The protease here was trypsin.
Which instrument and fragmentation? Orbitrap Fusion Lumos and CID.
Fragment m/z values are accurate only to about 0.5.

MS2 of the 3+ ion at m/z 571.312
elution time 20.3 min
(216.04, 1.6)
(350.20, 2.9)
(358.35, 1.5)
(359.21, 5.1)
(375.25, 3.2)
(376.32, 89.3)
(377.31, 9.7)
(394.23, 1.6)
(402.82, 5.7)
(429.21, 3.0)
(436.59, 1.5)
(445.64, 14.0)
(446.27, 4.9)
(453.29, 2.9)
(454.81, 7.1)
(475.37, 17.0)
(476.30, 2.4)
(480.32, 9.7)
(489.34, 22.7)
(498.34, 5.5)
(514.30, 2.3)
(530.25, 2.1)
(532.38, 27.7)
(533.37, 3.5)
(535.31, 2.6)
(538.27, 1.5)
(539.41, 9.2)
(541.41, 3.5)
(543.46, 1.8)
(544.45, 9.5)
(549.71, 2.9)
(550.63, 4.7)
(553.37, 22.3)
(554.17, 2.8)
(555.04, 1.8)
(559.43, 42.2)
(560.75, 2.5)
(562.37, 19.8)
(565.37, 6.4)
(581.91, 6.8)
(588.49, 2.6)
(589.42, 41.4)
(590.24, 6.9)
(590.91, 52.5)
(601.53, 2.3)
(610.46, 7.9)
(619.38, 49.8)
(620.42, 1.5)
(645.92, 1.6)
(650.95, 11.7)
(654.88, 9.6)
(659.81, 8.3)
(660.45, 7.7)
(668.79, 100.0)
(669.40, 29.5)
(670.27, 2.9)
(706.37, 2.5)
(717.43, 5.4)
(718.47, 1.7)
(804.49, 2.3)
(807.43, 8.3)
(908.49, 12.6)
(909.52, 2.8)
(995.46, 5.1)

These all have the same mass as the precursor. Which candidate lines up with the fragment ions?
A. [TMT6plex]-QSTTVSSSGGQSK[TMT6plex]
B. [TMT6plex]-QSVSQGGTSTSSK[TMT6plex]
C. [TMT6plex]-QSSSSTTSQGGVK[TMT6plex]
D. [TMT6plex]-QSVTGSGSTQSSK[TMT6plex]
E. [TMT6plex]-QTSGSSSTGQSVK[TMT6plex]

C, namely [TMT6plex]-QSSSSTTSQGGVK[TMT6plex]. Series b and y, matched ions: 5 for A, 7 for B, 17 for C, 5 for D and 5 for E.

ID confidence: 99%
Fragment matches: 376.32 y1, 377.31 y1 isotope, 402.82 y6++, 453.29 y7++, 454.81 b7++, 475.37 y2, 476.30 y2 isotope, 489.34 b8-H2O++, 498.34 b8++, 532.38 y3, 533.37 y3 isotope, 553.37 b9-H2O++, 562.37 b9++, 589.42 y4, 590.24 y4 isotope, 590.91 y10++ or b10++, 610.46 b11-H2O++, 619.38 b4 or b11++, 659.81 b12-H2O++, 668.79 b12++, 706.37 b5, 717.43 y5, 718.47 y5 isotope, 804.49 y6, 807.43 b6, 908.49 b7, 909.52 b7 isotope, 995.46 b8